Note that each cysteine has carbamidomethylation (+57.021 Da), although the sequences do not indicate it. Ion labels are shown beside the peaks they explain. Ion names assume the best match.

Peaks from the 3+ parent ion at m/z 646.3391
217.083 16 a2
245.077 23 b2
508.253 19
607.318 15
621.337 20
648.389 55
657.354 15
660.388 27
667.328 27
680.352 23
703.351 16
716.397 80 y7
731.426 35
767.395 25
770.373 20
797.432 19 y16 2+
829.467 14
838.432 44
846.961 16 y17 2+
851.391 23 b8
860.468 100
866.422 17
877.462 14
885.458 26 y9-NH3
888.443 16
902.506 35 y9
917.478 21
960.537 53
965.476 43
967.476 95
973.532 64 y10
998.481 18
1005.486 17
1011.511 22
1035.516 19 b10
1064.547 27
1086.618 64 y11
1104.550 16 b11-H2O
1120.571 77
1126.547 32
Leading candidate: DEVAGEHLLASVGQEGVVK 0.90
Mods: none; Mass error: +2.7 ppm; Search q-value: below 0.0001

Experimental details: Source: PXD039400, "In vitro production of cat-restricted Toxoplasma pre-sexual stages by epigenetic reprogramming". Species listed for the study: Homo sapiens and Toxoplasma gondii RH. Recorded for this sample: strain: RH AP2XII-1 mAID / AP2XI-2 mAID; material: infected human foreskin fibroblast cells; genotype: AP2XII-1 and AP2XI-2 conditional double knockdown (auxin-inducible degron); treatment: indole-3-acetic acid (AP2 depletion); time: 48 h; medium: DMEM with 10% fetal bovine serum. Proteins were proteolysed with trypsin. Recorded on Q Exactive HF.